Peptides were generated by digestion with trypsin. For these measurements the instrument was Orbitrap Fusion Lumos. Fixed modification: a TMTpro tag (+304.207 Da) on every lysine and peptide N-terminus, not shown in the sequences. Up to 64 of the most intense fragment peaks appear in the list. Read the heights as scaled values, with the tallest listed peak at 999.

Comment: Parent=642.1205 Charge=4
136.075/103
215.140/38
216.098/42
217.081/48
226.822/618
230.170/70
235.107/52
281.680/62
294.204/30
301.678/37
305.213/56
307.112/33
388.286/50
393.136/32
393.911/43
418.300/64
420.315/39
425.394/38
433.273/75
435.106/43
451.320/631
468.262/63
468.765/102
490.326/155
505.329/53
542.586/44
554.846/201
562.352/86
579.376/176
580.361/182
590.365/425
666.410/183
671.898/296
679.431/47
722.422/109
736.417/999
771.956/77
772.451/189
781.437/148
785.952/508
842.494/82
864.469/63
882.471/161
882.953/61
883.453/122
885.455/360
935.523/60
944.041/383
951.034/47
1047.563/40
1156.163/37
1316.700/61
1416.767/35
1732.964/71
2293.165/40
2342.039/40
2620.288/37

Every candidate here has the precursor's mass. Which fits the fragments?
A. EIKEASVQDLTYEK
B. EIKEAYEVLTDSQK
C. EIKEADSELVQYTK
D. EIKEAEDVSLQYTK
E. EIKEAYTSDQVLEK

It is B, EIKEAYEVLTDSQK. Match counts for b and y ions: 5 for A, 11 for B, 4 for C, 4 for D and 7 for E.

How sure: confident
Fragment annotation: 736.417 b7++, 451.320 y1+, 785.952 b8++, 590.365 b5++, 671.898 b6++, 554.846 b4++, 666.410 y3+, 579.376 y2+, 490.326 b3++, 781.437 y4+, 136.075 imm. Y, 562.352 y2-NH3+, 842.494 b9++, 864.469 y5-H2O+, 281.680 y2-NH3++, 305.213 whole tag, 235.107 internal AY, 217.081 internal TD, 216.098 internal SQ, 215.140 internal LT